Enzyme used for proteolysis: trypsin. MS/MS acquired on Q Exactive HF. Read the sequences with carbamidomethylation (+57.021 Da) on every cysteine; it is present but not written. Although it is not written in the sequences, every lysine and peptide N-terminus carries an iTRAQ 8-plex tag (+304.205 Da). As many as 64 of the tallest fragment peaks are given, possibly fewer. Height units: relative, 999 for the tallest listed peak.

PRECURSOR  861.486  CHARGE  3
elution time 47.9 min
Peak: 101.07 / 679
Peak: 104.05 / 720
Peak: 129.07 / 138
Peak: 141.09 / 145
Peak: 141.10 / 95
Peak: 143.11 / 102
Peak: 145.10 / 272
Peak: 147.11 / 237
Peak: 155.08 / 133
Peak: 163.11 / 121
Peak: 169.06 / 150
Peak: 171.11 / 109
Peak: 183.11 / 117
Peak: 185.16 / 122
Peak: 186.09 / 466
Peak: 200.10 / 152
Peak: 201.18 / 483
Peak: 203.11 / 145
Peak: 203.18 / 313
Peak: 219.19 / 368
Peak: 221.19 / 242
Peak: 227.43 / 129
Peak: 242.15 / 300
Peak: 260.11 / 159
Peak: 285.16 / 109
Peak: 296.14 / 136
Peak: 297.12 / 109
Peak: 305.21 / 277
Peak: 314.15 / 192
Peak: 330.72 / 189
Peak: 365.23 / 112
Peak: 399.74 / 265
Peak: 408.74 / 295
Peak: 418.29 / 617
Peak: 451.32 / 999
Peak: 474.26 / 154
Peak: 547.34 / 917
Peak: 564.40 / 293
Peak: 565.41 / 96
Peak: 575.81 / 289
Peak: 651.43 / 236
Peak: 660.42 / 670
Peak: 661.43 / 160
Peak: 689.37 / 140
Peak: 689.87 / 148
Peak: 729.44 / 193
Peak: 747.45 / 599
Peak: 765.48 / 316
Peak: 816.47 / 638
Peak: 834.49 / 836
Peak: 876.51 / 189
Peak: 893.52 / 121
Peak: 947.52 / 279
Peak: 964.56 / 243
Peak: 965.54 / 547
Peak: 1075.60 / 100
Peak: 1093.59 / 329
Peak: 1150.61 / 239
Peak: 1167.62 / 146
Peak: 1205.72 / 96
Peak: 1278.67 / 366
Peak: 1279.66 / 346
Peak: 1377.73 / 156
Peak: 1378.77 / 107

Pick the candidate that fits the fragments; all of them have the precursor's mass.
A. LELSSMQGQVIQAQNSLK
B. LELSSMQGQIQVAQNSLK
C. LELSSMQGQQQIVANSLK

Best fit: A
Matching the b and y ions to the spectrum gives 17 for A, 15 for B and 13 for C.

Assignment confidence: 0.99
Peaks accounted for: 101.07 is imm Q | 104.05 is imm M | 186.09 is QG internal | 200.10 is QA internal | 242.15 is IQ internal | 260.11 is MQ internal | 285.16 is GQV internal | 305.21 is whole tag | 314.15 is QGQ internal | 418.29 is b1 | 451.32 is y1 | 547.34 is b2 | 564.40 is y2 | 651.43 is y3 | 660.42 is b3 | 729.44 is b4-H2O | 747.45 is b4 | 765.48 is y4 | 816.47 is b5-H2O | 834.49 is b5 | 876.51 is y5-NH3 | 893.52 is y5 | 947.52 is b6-H2O | 964.56 is y6 | 965.54 is b6 | 1075.60 is y7-NH3 | 1093.59 is b7 | 1150.61 is b8 | 1205.72 is y8 | 1278.67 is b9 | 1377.73 is b10